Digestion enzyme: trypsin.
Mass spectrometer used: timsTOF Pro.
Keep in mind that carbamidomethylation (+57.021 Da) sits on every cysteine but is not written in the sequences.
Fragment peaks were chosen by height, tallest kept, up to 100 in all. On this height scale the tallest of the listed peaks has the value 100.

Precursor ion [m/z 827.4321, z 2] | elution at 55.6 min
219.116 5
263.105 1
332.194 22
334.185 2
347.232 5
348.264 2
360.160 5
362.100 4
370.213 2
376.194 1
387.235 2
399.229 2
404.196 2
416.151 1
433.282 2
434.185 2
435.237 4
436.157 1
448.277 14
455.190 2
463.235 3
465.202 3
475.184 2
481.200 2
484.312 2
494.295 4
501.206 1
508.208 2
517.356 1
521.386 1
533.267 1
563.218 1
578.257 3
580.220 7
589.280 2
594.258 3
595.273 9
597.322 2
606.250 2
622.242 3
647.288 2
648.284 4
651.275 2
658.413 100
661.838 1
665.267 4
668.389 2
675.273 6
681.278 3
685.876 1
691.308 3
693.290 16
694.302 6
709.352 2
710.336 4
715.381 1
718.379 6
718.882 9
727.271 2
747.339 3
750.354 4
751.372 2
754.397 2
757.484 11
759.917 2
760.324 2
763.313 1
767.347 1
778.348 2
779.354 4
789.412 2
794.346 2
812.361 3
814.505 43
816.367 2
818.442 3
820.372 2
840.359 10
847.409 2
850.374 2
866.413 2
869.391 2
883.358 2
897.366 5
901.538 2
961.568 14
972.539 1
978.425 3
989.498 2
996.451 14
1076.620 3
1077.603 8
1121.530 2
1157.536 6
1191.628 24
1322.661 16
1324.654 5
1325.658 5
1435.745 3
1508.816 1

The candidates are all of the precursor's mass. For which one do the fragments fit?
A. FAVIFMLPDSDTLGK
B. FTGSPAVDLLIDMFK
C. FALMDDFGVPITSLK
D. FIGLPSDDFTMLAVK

Answer: C
Count of matched b and y ions: 3 for A, 0 for B, 20 for C and 0 for D.

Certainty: very high, 99%
Labelled peaks: 219.116 b2, 263.105 internal DF, 332.194 b3, 347.232 y3, 360.160 internal LMD, 362.100 internal MDD, 448.277 y4, 463.235 b4, 475.184 internal LMDD, 578.257 b5, 658.413 y6, 661.838 y12^2+, 675.273 b6-H2O, 693.290 b6, 718.379 y13^2+, 718.882 y13^2+ 13C, 757.484 y7, 812.361 a7, 814.505 y8, 818.442 parent-H2O^2+, 840.359 b7, 869.391 a8, 897.366 b8, 961.568 y9, 978.425 b9-H2O, 996.451 b9, 1076.620 y10, 1191.628 y11, 1322.661 y12, 1435.745 y13